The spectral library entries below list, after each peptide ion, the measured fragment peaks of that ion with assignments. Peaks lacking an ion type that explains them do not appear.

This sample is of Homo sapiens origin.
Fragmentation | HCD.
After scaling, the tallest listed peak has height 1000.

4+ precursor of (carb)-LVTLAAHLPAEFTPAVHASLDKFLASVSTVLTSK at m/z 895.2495
m/z 120.081 I 855 (imm(F))
m/z 129.102 I 1000 (a1+)
m/z 130.086 I 86 (y1-NH3+)
m/z 141.102 I 114 (internal-PA-CO)
m/z 147.113 I 176 (y1+)
m/z 157.097 I 860 (b1+)
m/z 169.097 I 208 (internal-PA)
m/z 173.129 I 91 (internal-VT-CO)
m/z 185.165 I 124 (internal-VL-CO)
m/z 201.123 I 143 (internal-VT)
m/z 209.103 I 243 (internal-AH)
m/z 213.160 I 95 (internal-VL)
m/z 215.139 I 105 (internal-TL)
m/z 216.134 I 94 (y2-H2O+)
m/z 221.128 I 81 (internal-FT-CO)
m/z 223.155 I 201 (internal-HL-CO)
m/z 233.165 I 175 (internal-FL-CO)
m/z 234.145 I 307 (y2+)
m/z 249.124 I 95 (internal-FT)
m/z 251.150 I 393 (internal-HL)
m/z 256.166 I 558 (b2+)
m/z 261.160 I 117 (internal-FL)
m/z 268.165 I 127 (internal-PAV)
m/z 270.145 I 163 (internal-TPA)
m/z 280.141 I 317 (internal-AAH)
m/z 286.176 I 91 (internal-TLA)
m/z 296.197 I 97 (internal-VTL-H2O)
m/z 298.140 I 207 (internal-PAE)
m/z 314.208 I 102 (internal-VTL)
m/z 322.188 I 232 (internal-AHL)
m/z 335.193 I 556 (y3+)
m/z 339.203 I 569 (b3-H2O+)
m/z 357.213 I 502 (b3+)
m/z 393.225 I 300 (internal-LAAH)
m/z 405.225 I 102 (internal-PAVH)
m/z 430.265 I 86 (y4-H2O+)
m/z 445.210 I 96 (internal-PAEF)
m/z 448.277 I 458 (y4+)
m/z 452.286 I 598 (b4-H2O+)
m/z 470.297 I 300 (b4+)
m/z 476.262 I 186 (internal-PAVHA)
m/z 541.334 I 427 (b5+)
m/z 546.256 I 117 (internal-PAEFT)
m/z 547.346 I 142 (y5+)
m/z 612.372 I 202 (b6+)
m/z 648.394 I 200 (y6+)
m/z 721.435 I 117 (a7+)
m/z 735.425 I 655 (y7+)
m/z 749.431 I 544 (b7+)
m/z 834.492 I 254 (y8+)
m/z 862.516 I 740 (b8+)
m/z 906.495 I 123 (b17++)
m/z 921.526 I 726 (y9+)
m/z 943.520 I 90 (y18-H2O++)
m/z 952.531 I 204 (y18++)
m/z 974.552 I 81 (y10-H2O+)
m/z 992.563 I 895 (y10+)
m/z 1030.610 I 141 (b10+)
m/z 1086.108 I 416 (y21++)
m/z 1099.582 I 82 (b21++)
m/z 1105.646 I 332 (y11+)
m/z 1159.647 I 482 (b11+)
m/z 1252.716 I 188 (y12+)
m/z 1306.718 I 170 (b12+)
m/z 1350.228 I 106 (y26-NH3++)
m/z 1358.731 I 321 (y26++)
m/z 1359.234 I 619 (y26++ isotope)
m/z 1380.815 I 89 (y13+)
m/z 1389.755 I 104 (b13-H2O+)
m/z 1407.765 I 167 (b13+)
m/z 1695.962 I 81 (y16+)
Conf.: 99%

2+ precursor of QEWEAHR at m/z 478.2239
m/z 110.072 I 99 (imm(H))
m/z 112.087 I 22 (imm(R-NH3))
m/z 157.109 I 17 (y1-H2O+)
m/z 158.093 I 37 (y1-NH3+)
m/z 159.092 I 723 (imm(W))
m/z 175.119 I 559 (y1+)
m/z 181.109 I 18 (internal-AH-CO)
m/z 209.104 I 47 (internal-AH)
m/z 230.114 I 188 (a2+)
m/z 240.098 I 384 (b2-H2O+)
m/z 241.082 I 128 (b2-NH3+)
m/z 247.628 I 52 (y4-H2O++)
m/z 256.633 I 14 (y4++)
m/z 258.109 I 140 (b2+)
m/z 288.135 I 25 (internal-EW-CO)
m/z 294.168 I 26 (y2-H2O+)
m/z 295.151 I 43 (y2-NH3+)
m/z 298.120 I 23 (internal-EW-H2O)
m/z 312.178 I 317 (y2+)
m/z 316.130 I 113 (internal-EW)
m/z 320.135 I 15 (internal-EAH-H2O)
m/z 338.146 I 18 (internal-EAH)
m/z 341.160 I 281 (y5-NH3++)
m/z 349.673 I 137 (y5++)
m/z 365.205 I 11 (y3-H2O+)
m/z 366.188 I 47 (y3-NH3+)
m/z 383.216 I 819 (y3+)
m/z 387.167 I 22 (internal-WEA)
m/z 405.189 I 55 (y6-H2O++)
m/z 426.178 I 52 (b3-H2O+)
m/z 427.162 I 182 (b3-NH3+)
m/z 444.190 I 26 (b3+)
m/z 469.219 I 974 (precursor-H2O++)
m/z 469.716 I 1000 (precursor-H2O++ isotope)
m/z 494.248 I 115 (y4-H2O+)
m/z 512.259 I 671 (y4+)
m/z 524.226 I 17 (internal-WEAH)
m/z 555.221 I 66 (b4-H2O+)
m/z 556.210 I 57 (b4-NH3+)
m/z 626.258 I 65 (b5-H2O+)
m/z 680.329 I 21 (y5-H2O+)
m/z 681.315 I 52 (y5-NH3+)
m/z 698.339 I 940 (y5+)
m/z 763.318 I 32 (b6-H2O+)
m/z 781.336 I 14 (b6+)
m/z 809.367 I 31 (y6-H2O+)
m/z 827.381 I 113 (y6+)
Conf.: 99%

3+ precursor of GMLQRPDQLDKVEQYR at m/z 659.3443
m/z 136.076 I 45 (imm(Y))
m/z 158.092 I 50 (y1-NH3+)
m/z 161.075 I 332 (a2+)
m/z 175.119 I 257 (y1+)
m/z 189.070 I 204 (b2+)
m/z 338.185 I 62 (y2+)
m/z 411.728 I 316 (y6++)
m/z 466.243 I 206 (y3+)
m/z 469.239 I 271 (y7++)
m/z 577.283 I 88 (y4-H2O+)
m/z 581.299 I 295 (y9-NH3++)
m/z 586.314 I 210 (b5+)
m/z 589.813 I 107 (y9++)
m/z 595.287 I 909 (y4+)
m/z 596.655 I 281 (y14+++)
m/z 653.334 I 68 (precursor-H2O+++)
m/z 653.672 I 412 (precursor-NH3+++)
m/z 691.367 I 282 (b12++)
m/z 694.357 I 1000 (y5+)
m/z 695.852 I 101 (y11++)
m/z 765.399 I 78 (y12-NH3++)
m/z 773.905 I 86 (y12++)
m/z 798.391 I 472 (b7+)
m/z 822.446 I 436 (y6+)
m/z 829.426 I 110 (y13-NH3++)
m/z 837.930 I 313 (y13++)
m/z 885.968 I 107 (y14-NH3++)
m/z 894.474 I 656 (y14++)
m/z 926.457 I 335 (b8+)
m/z 937.484 I 512 (y7+)
m/z 1039.543 I 273 (b9+)
m/z 1154.565 I 463 (b10+)
Conf.: 99%

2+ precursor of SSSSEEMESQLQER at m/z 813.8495
m/z 147.076 I 44 (a2+)
m/z 157.060 I 126 (b2-H2O+)
m/z 175.071 I 138 (b2+)
m/z 175.119 I 411 (y1+)
m/z 217.082 I 76 (internal-SE)
m/z 242.150 I 107 (internal-QL)
m/z 244.092 I 135 (b3-H2O+)
m/z 259.091 I 94 (internal-EE)
m/z 304.161 I 240 (y2+)
m/z 328.113 I 118 (internal-SEE-H2O)
m/z 331.122 I 71 (b4-H2O+)
m/z 346.123 I 87 (internal-SEE)
m/z 432.220 I 400 (y3+)
m/z 433.159 I 91 (internal-SSEE)
m/z 460.167 I 152 (b5-H2O+)
m/z 545.303 I 337 (y4+)
m/z 656.341 I 74 (y5-NH3+)
m/z 673.363 I 295 (y5+)
m/z 760.394 I 1000 (y6+)
m/z 889.436 I 858 (y7+)
m/z 1020.476 I 786 (y8+)
m/z 1131.514 I 130 (y9-H2O+)
m/z 1149.518 I 543 (y9+)
m/z 1278.556 I 256 (y10+)
Conf.: 99%